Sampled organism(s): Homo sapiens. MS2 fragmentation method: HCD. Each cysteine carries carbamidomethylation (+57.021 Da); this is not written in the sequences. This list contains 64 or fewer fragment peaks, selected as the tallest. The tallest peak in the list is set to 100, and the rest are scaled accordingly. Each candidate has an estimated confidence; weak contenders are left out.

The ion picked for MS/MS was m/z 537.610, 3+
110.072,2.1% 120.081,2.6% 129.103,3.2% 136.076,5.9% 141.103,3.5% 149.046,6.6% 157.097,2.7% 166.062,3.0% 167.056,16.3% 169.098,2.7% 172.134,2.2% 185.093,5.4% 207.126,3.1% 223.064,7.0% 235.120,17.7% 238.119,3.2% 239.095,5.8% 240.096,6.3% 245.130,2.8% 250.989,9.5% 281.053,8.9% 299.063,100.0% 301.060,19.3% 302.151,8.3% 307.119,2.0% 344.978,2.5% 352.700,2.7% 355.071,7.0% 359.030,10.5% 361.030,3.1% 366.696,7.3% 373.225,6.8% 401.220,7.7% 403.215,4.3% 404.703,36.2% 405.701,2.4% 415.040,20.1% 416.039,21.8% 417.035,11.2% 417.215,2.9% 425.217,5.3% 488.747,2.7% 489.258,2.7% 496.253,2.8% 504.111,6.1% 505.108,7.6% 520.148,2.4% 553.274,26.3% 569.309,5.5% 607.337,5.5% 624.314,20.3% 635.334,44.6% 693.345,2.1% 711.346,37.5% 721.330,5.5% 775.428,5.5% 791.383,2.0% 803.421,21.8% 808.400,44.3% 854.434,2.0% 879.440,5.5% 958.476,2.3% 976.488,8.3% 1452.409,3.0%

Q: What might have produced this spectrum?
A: PHPFGVPAPSAGAYSR (0.99)

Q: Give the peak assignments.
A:
- 110.072: H immonium
- 120.081: F immonium
- 129.103: internal-GV-28
- 136.076: Y immonium
- 141.103: internal-PA-28
- 157.097: internal-GV
- 169.098: internal-PA
- 185.093: internal-PS
- 207.126: a2
- 235.120: b2
- 245.130: internal-PF
- 302.151: internal-PFG
- 366.696: b7^2
- 401.220: internal-PFGV
- 404.703: y8^2
- 425.217: y3
- 488.747: y10^2
- 496.253: y4
- 553.274: y5
- 569.309: internal-PFGVPA
- 607.337: a6
- 624.314: y6
- 635.334: b6
- 711.346: y7
- 775.428: a8
- 803.421: b8
- 808.400: y8
- 879.440: y9
- 958.476: y10-18
- 976.488: y10

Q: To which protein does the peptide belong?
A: Protein c-Fos (FOS, P01100), residues 93 to 108.

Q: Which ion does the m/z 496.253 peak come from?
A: The peak at m/z 496.253 is assigned to y4, which represents the last 4 residues (AYSR), charge 1+.

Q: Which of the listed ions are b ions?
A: b2, b6, b7 and b8.